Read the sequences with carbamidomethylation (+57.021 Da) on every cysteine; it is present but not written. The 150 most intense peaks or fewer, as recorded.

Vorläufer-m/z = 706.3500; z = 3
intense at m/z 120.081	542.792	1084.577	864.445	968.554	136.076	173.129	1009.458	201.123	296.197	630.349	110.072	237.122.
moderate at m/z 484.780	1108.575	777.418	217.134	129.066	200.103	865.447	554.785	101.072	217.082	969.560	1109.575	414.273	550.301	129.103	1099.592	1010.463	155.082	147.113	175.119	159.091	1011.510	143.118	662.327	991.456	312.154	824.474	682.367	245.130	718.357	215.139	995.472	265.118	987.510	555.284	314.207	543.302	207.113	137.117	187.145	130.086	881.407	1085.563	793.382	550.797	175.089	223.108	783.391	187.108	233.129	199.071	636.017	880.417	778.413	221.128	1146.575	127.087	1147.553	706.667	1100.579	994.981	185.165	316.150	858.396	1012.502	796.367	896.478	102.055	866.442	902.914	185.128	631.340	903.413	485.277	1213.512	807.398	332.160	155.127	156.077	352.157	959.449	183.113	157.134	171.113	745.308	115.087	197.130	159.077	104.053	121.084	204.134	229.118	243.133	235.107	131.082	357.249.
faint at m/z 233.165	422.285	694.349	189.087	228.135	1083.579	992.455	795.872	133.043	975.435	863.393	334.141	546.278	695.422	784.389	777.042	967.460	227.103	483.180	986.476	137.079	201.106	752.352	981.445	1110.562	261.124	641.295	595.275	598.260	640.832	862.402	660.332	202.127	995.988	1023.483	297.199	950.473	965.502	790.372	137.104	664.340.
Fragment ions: 120.08 -> Imm-F, 864.45 -> y8, 1009.46 -> b10, 630.35 -> y6, 110.07 -> Imm-H, 1108.58 -> y10, 777.42 -> y7, 129.07 -> b2, 200.10 -> b3, 865.45 -> y8 iso1, 554.79 -> y10²⁺, 101.07 -> a2, 1109.58 -> y10 iso1, 414.27 -> y4, 129.10 -> y1-H2O, 1010.46 -> b10 iso1, 147.11 -> y1, 1011.51 -> y9, 991.46 -> b10-H2O, 555.28 -> y10²⁺ iso1, 130.09 -> y1-NH3, 793.38 -> b8, 880.42 -> b9, 994.98 -> y18²⁺, 102.06 -> Imm-E, 902.91 -> y16²⁺, 903.41 -> y16²⁺ iso1, 332.16 -> internal-PFS, 959.45 -> y17²⁺, 121.08 -> Imm-F iso1, 357.25 -> y3, 992.46 -> b10-H2O iso1, 795.87 -> y14²⁺, 546.28 -> y10-NH3²⁺, 483.18 -> internal-HESE, 986.48 -> y18-NH3²⁺, 201.11 -> b3 iso1, 862.40 -> b9-H2O, 950.47 -> y17-H2O²⁺, 664.34 -> b7
Rank 1: GAALDVHESEPFSFSQ(deam)GPLK
Posterior probability: 99%
Elemental formula: C95H141N23O32
Calculated mass: 2116.0113 Da
Protein match: C-terminal-binding protein 1 (CTBP1, Q13363)
Neutral mass: 2116.028 Da

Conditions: Species: Homo sapiens. The sample: material: formalin-fixed paraffin-embedded tumor tissue; clinical group: diffuse large B-cell lymphoma; mixed: patient tumor and super-SILAC cell line standard; extract: tryptic peptides, strong anion exchange fractionation. Digestion protease: trypsin. The fragments were produced by HCD.